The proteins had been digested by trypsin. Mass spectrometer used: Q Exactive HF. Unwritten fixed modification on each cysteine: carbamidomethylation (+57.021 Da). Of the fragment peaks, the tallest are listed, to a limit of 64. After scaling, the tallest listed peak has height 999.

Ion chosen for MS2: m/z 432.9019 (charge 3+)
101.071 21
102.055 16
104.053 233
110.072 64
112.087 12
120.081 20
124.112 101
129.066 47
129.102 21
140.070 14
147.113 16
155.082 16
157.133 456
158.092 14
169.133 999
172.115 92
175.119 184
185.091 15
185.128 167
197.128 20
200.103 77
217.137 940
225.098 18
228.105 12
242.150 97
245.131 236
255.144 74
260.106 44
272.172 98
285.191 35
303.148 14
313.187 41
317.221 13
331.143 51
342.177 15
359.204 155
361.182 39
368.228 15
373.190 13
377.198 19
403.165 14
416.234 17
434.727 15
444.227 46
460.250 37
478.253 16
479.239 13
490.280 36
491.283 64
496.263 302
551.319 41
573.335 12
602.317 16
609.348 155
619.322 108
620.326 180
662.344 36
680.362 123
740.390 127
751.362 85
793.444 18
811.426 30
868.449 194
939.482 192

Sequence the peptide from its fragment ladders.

With m/z 432.9019 and charge 3+, the precursor has a neutral mass of 1295.684 Da.

y series (read from the C-terminus; start 19.018, water plus a proton):
y1 175.119: +156.101 = R
y2 272.172: +97.053 = P
y3 359.204: +87.032 = S
y4 496.263: +137.059 = H
y5 609.348: +113.085 = L/I
y6 740.390: +131.042 = M
y7 811.426: +71.036 = A
y8 868.449: +57.023 = G
y9 939.482: +71.033 = A
How far from the last y ion to MH+? 357.21 = unidentified residues

What the steps support is [357.21]AGAMLHSPR; they leave the rest open. Each L may be isoleucine.

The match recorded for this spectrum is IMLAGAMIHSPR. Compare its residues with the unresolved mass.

- IML: calculated 357.209, observed 357.21
The peptide's calculated mass is 1295.684 Da.

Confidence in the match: 99%
Peak identities: y1 (175.119), y2 (272.172), y3 (359.204), y4 (496.263), y5 (609.348), y6 (740.390), y7 (811.426), y8 (868.449), y8++ (434.727), y9 (939.482), b2 (245.131), y1-NH3 (158.092), y2-NH3 (255.144), y3-NH3 (342.177), y4-H2O (478.253), y4-NH3 (479.239), a2 (217.137), int(AG-CO) (101.071), int(AG) (129.066), int(LA-CO) (157.133), int(SP) (185.091), int(LA) (185.128), int(AGA) (200.103), int(HS) (225.098), int(LAG) (242.150), int(GAM) (260.106), int(LAGA) (313.187), int(AGAM) (331.143), int(MLAG) (373.190), imm. M (104.053), imm. H (110.072), imm. R-NH3 (112.087)